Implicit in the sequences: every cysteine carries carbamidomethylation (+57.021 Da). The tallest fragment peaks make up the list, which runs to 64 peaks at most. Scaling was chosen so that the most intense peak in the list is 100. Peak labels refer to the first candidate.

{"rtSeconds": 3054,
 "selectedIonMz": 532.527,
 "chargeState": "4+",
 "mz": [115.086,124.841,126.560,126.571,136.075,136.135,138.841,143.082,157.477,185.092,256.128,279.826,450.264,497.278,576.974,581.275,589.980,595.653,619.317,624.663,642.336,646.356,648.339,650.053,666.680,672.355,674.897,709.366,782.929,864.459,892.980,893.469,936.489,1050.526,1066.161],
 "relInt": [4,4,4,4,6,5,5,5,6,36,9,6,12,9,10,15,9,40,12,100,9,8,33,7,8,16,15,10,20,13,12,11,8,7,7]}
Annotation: 115.09: int(AA-CO), 136.08: imm(Y), 143.08: int(AA), 185.09: b2+, 256.13: b3+, 450.26: y11+++, 581.28: y5+, 595.65: y15+++, 624.66: y16+++, 648.34: y17+++, 674.90: y11++, 709.37: y6+, 782.93: y13++, 864.46: y14++, 892.98: y15++, 936.49: y16++
ID: [+42.0106]-AAASGYTDLREKLKSMTSR (confidence 0.90)
Formula: C89H151N27O31S
Theoretical neutral mass: 2126.0790 Da
Bonds covered: 8 of 18
Organism: Homo sapiens
Order not fixed by the main ion series: A1-A2, T7-D8, L9-L13, S15-R19

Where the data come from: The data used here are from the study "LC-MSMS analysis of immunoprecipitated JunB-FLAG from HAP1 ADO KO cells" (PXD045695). Taxon: Homo sapiens. The sample: strain: HAP1; material: cells; genotype: ADO knockout, transfected with JUNB-FLAG plasmid; health: chronic myelogenous leukemia derived cell line; treatment: non-targeting control siRNA; dose: 25 nM siRNA; medium: IMDM; extract: JUNB-FLAG immunoprecipitation (Flag-Trap), Arg-C digest. Which instrument and fragmentation? Orbitrap Eclipse and HCD.